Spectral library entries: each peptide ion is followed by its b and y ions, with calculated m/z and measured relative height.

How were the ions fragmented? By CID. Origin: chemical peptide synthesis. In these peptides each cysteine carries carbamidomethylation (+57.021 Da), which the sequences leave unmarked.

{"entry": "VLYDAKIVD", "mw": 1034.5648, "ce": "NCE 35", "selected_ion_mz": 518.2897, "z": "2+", "ions": [[213.160, 270, "b2"], [233.113, 50, "y2"], [376.223, 50, "b3"], [402.237, 20, "b7²⁺"], [412.213, 120, "y7²⁺"], [451.771, 190, "b8²⁺"], [468.755, 60, "y8²⁺"], [474.292, 60, "y4"], [491.250, 50, "b4"], [545.329, 60, "y5"], [562.287, 30, "b5"], [660.356, 140, "y6"], [690.382, 30, "b6"], [803.466, 160, "b7"], [823.420, 1000, "y7"], [902.535, 200, "b8"], [936.504, 30, "y8"]]}

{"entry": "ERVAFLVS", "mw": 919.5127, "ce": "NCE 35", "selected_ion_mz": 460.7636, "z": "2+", "ions": [[205.118, 40, "y2"], [318.202, 20, "y3"], [358.708, 40, "b6²⁺"], [385.219, 10, "b3"], [408.242, 1000, "b7²⁺"], [603.325, 30, "b5"], [716.409, 160, "b6"], [815.477, 100, "b7"]]}

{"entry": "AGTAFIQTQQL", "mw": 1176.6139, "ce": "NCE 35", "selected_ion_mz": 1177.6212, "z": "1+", "ions": [[388.219, 30, "y3"], [448.219, 50, "b5"], [489.267, 50, "y4"], [561.303, 130, "b6"], [617.325, 240, "y5"], [689.362, 250, "b7"], [730.409, 140, "y6"], [790.409, 180, "b8"], [877.478, 110, "y7"], [918.468, 560, "b9"], [948.515, 80, "y8"], [1046.526, 1000, "b10"], [1049.563, 40, "y9"], [1106.584, 20, "y10"]]}

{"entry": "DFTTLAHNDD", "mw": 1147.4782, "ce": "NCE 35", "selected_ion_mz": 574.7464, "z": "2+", "ions": [[249.072, 83, "y2"], [263.103, 312, "b2"], [286.109, 42, "y5²⁺"], [342.651, 42, "y6²⁺"], [363.115, 146, "y3"], [364.150, 271, "b3"], [393.175, 62, "y7²⁺"], [443.699, 458, "y8²⁺"], [450.714, 42, "b8²⁺"], [465.198, 125, "b4"], [500.174, 854, "y4"], [508.228, 854, "b9²⁺"], [517.233, 458, "y9²⁺"], [649.319, 229, "b6"], [684.295, 375, "y6"], [785.342, 521, "y7"], [786.378, 333, "b7"], [886.390, 1000, "y8"], [900.421, 83, "b8"], [1015.448, 125, "b9"]]}

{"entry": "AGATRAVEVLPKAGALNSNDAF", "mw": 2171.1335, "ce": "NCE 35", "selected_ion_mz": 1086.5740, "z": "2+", "ions": [[457.252, 10, "b5"], [528.289, 10, "b6"], [627.357, 40, "b7"], [708.878, 10, "y14²⁺"], [756.400, 130, "b8"], [780.352, 20, "y7"], [810.465, 30, "b17²⁺"], [853.981, 20, "b18²⁺"], [855.468, 160, "b9"], [908.411, 20, "y9"], [911.003, 20, "b19²⁺"], [968.552, 1000, "b10"], [979.448, 40, "y10"], [987.026, 10, "y19²⁺"], [1004.035, 50, "b21²⁺"], [1022.545, 30, "y20²⁺"], [1065.605, 30, "b11"], [1107.543, 10, "y11"], [1193.700, 120, "b12"], [1204.596, 330, "y12"], [1264.737, 80, "b13"], [1317.680, 70, "y13"], [1321.759, 20, "b14"], [1392.796, 30, "b15"], [1416.748, 40, "y14"], [1505.880, 40, "b16"], [1545.791, 20, "y15"]]}

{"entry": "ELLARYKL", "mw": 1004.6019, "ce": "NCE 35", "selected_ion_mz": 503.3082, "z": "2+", "ions": [[243.134, 417, "b2"], [292.182, 167, "b5²⁺"], [382.245, 417, "y6²⁺"], [423.260, 500, "y3"], [437.761, 1000, "b7²⁺"], [438.787, 500, "y7²⁺"], [579.361, 167, "y4"], [583.356, 83, "b5"], [650.398, 583, "y5"], [746.420, 167, "b6"], [763.482, 750, "y6"], [874.515, 167, "b7"]]}

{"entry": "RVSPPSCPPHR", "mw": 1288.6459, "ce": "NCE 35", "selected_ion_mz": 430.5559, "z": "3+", "ions": [[175.119, 35, "y1"], [205.119, 12, "y3²⁺"], [220.634, 47, "b4²⁺"], [253.645, 477, "y4²⁺"], [256.177, 35, "b2"], [269.161, 186, "b5²⁺"], [312.178, 453, "y2"], [333.661, 163, "y5²⁺"], [343.209, 116, "b3"], [392.692, 81, "b7²⁺"], [409.231, 233, "y3"], [440.262, 81, "b4"], [441.219, 35, "b8²⁺"], [474.229, 35, "y8²⁺"], [506.283, 1000, "y4"], [558.274, 58, "b10²⁺"], [624.346, 151, "b6"], [666.314, 81, "y5"], [753.346, 35, "y6"], [784.377, 198, "b7"], [850.399, 12, "y7"]]}

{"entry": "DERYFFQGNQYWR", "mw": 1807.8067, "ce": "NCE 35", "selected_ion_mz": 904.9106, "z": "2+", "ions": [[401.178, 20, "b3"], [623.294, 10, "y9²⁺"], [643.283, 10, "b10²⁺"], [652.320, 20, "y4"], [711.310, 10, "b5"], [766.363, 10, "y5"], [782.876, 180, "y11²⁺"], [817.855, 20, "b12²⁺"], [823.385, 50, "y6"], [847.397, 1000, "y12²⁺"], [858.378, 40, "b6"], [951.443, 20, "y7"], [986.437, 20, "b7"], [1098.512, 40, "y8"], [1157.501, 20, "b9"], [1245.580, 30, "y9"], [1285.560, 10, "b10"], [1408.643, 40, "y10"], [1448.623, 20, "b11"], [1634.702, 20, "b12"]]}

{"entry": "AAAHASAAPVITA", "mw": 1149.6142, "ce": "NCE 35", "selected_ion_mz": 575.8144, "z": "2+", "ions": [[191.103, 140, "y2"], [304.187, 70, "y3"], [374.690, 40, "b9²⁺"], [422.215, 10, "b5"], [424.225, 90, "b10²⁺"], [480.767, 610, "b11²⁺"], [500.308, 320, "y5"], [504.777, 30, "y11²⁺"], [509.247, 70, "b6"], [531.291, 1000, "b12²⁺"], [540.296, 60, "y12²⁺"], [651.321, 330, "b8"], [748.374, 10, "b9"], [847.442, 300, "b10"], [960.526, 640, "b11"]]}

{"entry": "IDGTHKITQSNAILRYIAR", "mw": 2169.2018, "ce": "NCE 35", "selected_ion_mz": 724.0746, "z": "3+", "ions": [[488.309, 14, "y8²⁺"], [522.303, 14, "y4"], [524.246, 54, "b5"], [588.846, 68, "y10²⁺"], [652.341, 122, "b6"], [703.399, 230, "y12²⁺"], [759.941, 1000, "y13²⁺"], [765.425, 41, "b7"], [823.989, 703, "y14²⁺"], [824.960, 203, "b15²⁺"], [892.518, 257, "y15²⁺"], [963.034, 14, "b17²⁺"], [971.553, 95, "y17²⁺"], [998.552, 81, "b18²⁺"], [1029.066, 41, "y18²⁺"]]}

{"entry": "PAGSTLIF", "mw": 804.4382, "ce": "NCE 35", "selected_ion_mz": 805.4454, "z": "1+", "ions": [[226.119, 20, "b3"], [313.151, 70, "b4"], [414.198, 40, "b5"], [493.302, 20, "y4"], [527.282, 510, "b6"], [640.366, 1000, "b7"], [708.393, 10, "y7"]]}

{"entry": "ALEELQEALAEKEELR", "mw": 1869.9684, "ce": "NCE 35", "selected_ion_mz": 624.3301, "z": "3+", "ions": [[185.128, 20, "b2"], [288.203, 20, "y2"], [314.171, 10, "b3"], [437.735, 40, "y7²⁺"], [443.214, 20, "b4"], [494.277, 10, "y8²⁺"], [529.796, 30, "y9²⁺"], [556.298, 30, "b5"], [594.317, 60, "y10²⁺"], [658.346, 130, "y11²⁺"], [714.888, 110, "y12²⁺"], [779.410, 260, "y13²⁺"], [843.931, 1000, "y14²⁺"]]}

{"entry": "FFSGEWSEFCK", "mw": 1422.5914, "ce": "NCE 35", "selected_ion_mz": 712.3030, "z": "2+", "ions": [[295.144, 180, "b2"], [307.143, 60, "y2"], [382.176, 80, "b3"], [454.212, 150, "y3"], [565.235, 120, "y9²⁺"], [568.240, 120, "b5"], [583.254, 130, "y4"], [670.286, 380, "y5"], [754.320, 120, "b6"], [841.352, 40, "b7"], [856.366, 470, "y6"], [970.394, 70, "b8"], [985.408, 80, "y7"], [1042.430, 250, "y8"], [1117.463, 40, "b9"], [1129.462, 1000, "y9"], [1276.530, 20, "y10"], [1277.493, 80, "b10"]]}